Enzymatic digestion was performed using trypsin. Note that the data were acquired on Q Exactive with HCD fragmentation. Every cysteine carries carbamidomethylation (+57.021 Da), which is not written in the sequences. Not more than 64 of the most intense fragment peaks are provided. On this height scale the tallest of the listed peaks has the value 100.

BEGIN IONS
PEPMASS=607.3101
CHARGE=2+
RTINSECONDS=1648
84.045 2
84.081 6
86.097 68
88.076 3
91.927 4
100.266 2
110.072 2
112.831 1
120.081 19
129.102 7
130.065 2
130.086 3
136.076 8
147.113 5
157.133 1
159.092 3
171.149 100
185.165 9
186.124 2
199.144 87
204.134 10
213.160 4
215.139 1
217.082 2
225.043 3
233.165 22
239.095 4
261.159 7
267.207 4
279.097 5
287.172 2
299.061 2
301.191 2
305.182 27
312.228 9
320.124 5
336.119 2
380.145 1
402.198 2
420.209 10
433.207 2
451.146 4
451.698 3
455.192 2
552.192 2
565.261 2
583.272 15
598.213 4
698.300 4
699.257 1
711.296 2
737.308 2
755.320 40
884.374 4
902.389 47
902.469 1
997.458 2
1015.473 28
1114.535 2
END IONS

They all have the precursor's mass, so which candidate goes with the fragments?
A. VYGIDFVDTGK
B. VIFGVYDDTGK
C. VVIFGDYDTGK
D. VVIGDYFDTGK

It is C, VVIFGDYDTGK. Looking at matched b and y ions, we get 5 for A, 7 for B, 13 for C and 10 for D.

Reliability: 0.99
Marked peaks: 84.08: immonium K-17, 86.10: immonium L/I, 120.08: immonium F, 129.10: y(1)-18, 130.09: y(1)-17, 136.08: immonium Y, 147.11: y(1), 171.15: a(2), 185.17: internal-VI-28, 186.12: y(2)-18, 199.14: b(2), 204.13: y(2), 213.16: internal-VI, 217.08: internal-DT, 233.17: internal-IF-28, 261.16: internal-IF, 279.10: internal-DY, 287.17: y(3)-18, 305.18: y(3), 312.23: b(3), 320.12: internal-FGD, 336.12: internal-GDY, 380.15: internal-YDT, 402.20: y(4)-18, 420.21: y(4), 433.21: internal-IFGD, 451.15: internal-GDYD, 451.70: y(8)^2+, 565.26: y(5)-18, 583.27: y(5), 698.30: y(6), 737.31: y(7)-18, 755.32: y(7), 884.37: y(8)-18, 902.39: y(8), 997.46: y(9)-18, 1015.47: y(9), 1114.54: y(10)